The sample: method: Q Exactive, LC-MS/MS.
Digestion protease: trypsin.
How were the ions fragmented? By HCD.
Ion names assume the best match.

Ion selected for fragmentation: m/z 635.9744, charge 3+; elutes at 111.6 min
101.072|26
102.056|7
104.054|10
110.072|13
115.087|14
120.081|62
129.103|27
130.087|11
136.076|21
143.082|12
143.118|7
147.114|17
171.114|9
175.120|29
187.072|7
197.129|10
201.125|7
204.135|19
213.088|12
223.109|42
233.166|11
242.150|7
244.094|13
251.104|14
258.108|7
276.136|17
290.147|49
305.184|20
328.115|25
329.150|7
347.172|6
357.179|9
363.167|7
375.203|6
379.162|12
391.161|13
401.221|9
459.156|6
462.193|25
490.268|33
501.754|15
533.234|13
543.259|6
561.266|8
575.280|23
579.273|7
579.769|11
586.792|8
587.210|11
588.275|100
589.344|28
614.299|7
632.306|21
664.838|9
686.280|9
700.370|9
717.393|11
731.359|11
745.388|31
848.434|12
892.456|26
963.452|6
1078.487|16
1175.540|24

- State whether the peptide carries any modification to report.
  Yes, the peptide bears deamidation on N10.

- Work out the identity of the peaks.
  101.072	Q immonium
104.054	M immonium
115.087	a2
120.081	F immonium
129.103	y1-H2O
130.087	y1-NH3
143.082	b2
143.118	int AV-CO
147.114	y1
171.114	int AV
187.072	int DA
197.129	int VP
204.135	y2
213.088	int PN[Deamidated]
242.150	b3
244.094	int DAG
276.136	int AGF
305.184	y3
328.115	int PN[Deamidated]D
357.179	b4
375.203	int AGFV
391.161	int DAGF
401.221	int GFVP
459.156	int PN[Deamidated]DM
490.268	y5
579.273	y11-H2O 2+
588.275	y11 2+
614.299	b7-H2O
632.306	b7
686.280	int PN[Deamidated]DMQV
700.370	y7-NH3
717.393	y7
848.434	y8
1078.487	y10
1175.540	y11

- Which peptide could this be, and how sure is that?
  * AAVDAGFVPN[Deamidated]DMQVGQTGK - confident